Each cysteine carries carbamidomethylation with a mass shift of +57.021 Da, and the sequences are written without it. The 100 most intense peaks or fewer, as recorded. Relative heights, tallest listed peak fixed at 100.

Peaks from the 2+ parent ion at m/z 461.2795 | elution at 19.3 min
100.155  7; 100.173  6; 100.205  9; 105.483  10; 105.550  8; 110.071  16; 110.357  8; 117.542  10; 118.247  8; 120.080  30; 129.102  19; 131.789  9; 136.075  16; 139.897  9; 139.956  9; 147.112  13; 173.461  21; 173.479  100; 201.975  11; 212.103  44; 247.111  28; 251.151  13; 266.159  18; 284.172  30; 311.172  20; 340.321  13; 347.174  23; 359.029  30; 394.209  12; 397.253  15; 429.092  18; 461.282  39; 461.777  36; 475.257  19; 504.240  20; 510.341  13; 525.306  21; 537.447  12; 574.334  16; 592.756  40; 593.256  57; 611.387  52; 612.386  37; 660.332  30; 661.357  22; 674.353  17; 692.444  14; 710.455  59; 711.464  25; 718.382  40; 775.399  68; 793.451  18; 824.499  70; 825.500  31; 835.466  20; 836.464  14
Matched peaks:
110.071: immonium H
129.102: y1-H2O
147.112: y1
212.103: b2
266.159: y2-H2O
284.172: y2
311.172: b3
394.209: b4-H2O
397.253: y3
461.282: prec++
510.341: y4
525.306: b5
611.387: y5
612.386: y5 iso1
692.444: y6-H2O
710.455: y6
711.464: y6 iso1
824.499: y7
825.500: y7 iso1
Rank 1: PNVTIIHK
Reliability: very high, 99%
Mods: none; Molecular formula: C42H72N12O11; Theoretical neutral mass: 920.5444 Da; Precursor mass error: +0.1 ppm; Share of listed intensity explained: 40%; Bonds covered: 7 of 7; From protein: homoisocitrate dehydrogenase (lys12, B6JVT5); Protein positions: 189-196; Organism: Schizosaccharomyces japonicus; Order taken from the database: none

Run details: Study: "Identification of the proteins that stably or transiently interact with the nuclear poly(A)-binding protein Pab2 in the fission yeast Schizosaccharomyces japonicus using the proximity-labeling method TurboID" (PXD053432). organism=Schizosaccharomyces japonicus. The sample: material: vegetative cells; genotype: Pab2-TurboID fusion; treatment: bait: Pab2-TurboID proximity labeling; extract: streptavidin enrichment of biotinylated proteins. Digested with trypsin. Spectra were recorded on Orbitrap Fusion using HCD fragmentation.